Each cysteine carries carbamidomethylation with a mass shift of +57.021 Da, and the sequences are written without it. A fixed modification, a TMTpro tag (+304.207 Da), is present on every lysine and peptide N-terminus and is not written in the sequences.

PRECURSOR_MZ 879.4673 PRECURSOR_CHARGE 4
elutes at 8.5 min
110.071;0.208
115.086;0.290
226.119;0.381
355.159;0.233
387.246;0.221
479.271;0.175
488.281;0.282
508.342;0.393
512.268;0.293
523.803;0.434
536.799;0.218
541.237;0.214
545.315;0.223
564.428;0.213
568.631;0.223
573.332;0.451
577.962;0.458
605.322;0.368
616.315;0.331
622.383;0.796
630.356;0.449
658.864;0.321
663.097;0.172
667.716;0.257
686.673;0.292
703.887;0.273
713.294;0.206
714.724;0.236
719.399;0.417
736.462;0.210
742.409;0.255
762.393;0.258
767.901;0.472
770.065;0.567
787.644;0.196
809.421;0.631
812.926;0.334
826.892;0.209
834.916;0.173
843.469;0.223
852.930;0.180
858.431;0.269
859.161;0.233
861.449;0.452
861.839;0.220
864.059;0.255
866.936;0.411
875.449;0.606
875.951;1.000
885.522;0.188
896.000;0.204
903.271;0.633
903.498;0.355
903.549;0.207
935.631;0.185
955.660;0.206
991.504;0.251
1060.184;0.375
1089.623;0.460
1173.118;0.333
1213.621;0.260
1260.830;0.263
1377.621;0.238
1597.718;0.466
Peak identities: 508.342 (y2+); 622.383 (y3+); 1089.623 (y7+); 545.315 (y7++); 523.803 (b6++); 573.332 (b7++); 630.356 (b8++); 767.901 (b11++); 875.449 (b13++); 1213.621 (b19++); 488.281 (y6-NH3++); 536.799 (y7-NH3++); 809.421 (b12-H2O++); 866.936 (b13-NH3++); 355.159 (int(PQE)); 110.071 (immonium H); 875.951 (b13++ 13C)
Sequences that fit:
1) IVQTYHVNM[+15.9949]AGTNPYTTITPQEINGK (prob. 0.90)
PTMs: oxidation on M9 | Molecular formula: C143[13C]14H250N36[15N]4O48S | Calculated monoisotopic mass: 3513.8423 Da | Cleavages seen: 8 of 25 | Neutral mass: 3513.840 Da | Stretches of unproven order: I1-H6, M9-G11, T12-N13, P14-T19, P20-I23, G25-K26

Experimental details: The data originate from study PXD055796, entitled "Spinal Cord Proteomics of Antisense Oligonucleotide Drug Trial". The sample analysed here came from Homo sapiens. Sample details: run type: fraction series; material: spinal cord tissue; extract: high-pH reversed-phase peptide fraction; fraction: 06. Protein digestion was performed with trypsin. Instrument: Orbitrap Astral (fragmentation by HCD).